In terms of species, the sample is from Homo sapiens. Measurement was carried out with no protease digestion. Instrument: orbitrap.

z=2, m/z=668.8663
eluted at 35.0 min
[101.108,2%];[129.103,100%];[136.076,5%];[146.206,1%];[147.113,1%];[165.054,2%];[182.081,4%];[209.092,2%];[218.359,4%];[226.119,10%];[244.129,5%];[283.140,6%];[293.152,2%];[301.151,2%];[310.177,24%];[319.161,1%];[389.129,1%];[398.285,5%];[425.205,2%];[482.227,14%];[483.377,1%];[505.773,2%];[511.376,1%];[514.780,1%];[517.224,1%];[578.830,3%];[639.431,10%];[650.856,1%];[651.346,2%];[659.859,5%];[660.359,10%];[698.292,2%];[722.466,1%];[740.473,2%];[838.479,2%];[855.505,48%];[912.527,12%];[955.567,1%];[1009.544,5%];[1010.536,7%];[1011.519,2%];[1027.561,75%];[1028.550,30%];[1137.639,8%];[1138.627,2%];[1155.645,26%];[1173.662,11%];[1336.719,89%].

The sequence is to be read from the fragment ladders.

Precursor at m/z 668.8663 and 2+, hence neutral mass 1335.718 Da.

y series (read from the C-terminus; start 19.018, water plus a proton):
y1 182.081: +163.063 = Y
y2 310.177: +128.096 = K
y3 425.205: +115.028 = D
y4 482.227: +57.022 = G
y6 698.292: +216.065 = tentatively D + T, or E + S, order unknown
MH+ - last y ion: 638.43 = a gap (residues unknown)

b ladder, starting at 1.007 for a proton, read from the N-terminus:
b? 398.285: +397.278 = a gap (residues unknown)
b? 511.376: +113.091 = L/I
b? 639.431: +128.055 = Q
b? 740.473: +101.042 = T
b? 855.505: +115.032 = D
b? 912.527: +57.022 = G
b? 1027.561: +115.034 = D
b? 1155.645: +128.084 = K
Whole peptide (MH+, less water) minus the last b ion: 163.07 = Y

Putting the steps together: [397.278 Da]LQTDGDKY. This is not a full sequence. Mass does not tell L from I, so L stands for either.

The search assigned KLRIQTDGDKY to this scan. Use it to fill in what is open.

397.278 Da is KLR, whose residues add up to 397.280.
Calculated mass 1335.715 Da; observed 1335.718 Da.

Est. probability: 0.99
Matched peaks: 101.108 a1, 136.076 imm Y, 182.081 y1, 244.129 DK internal, 293.152 y2-NH3, 301.151 GDK internal, 310.177 y2, 389.129 TDGD internal, 398.285 b3, 425.205 y3, 482.227 y4, 483.377 a4, 505.773 b9-NH3++, 511.376 b4, 639.431 b5, 659.859 prec-H2O++, 660.359 prec-NH3++, 698.292 y6, 722.466 b6-H2O, 740.473 b6, 838.479 b7-NH3, 855.505 b7, 912.527 b8, 1009.544 b9-H2O, 1010.536 b9-NH3, 1027.561 b9, 1137.639 b10-H2O, 1138.627 b10-NH3, 1155.645 b10, 1336.719 prec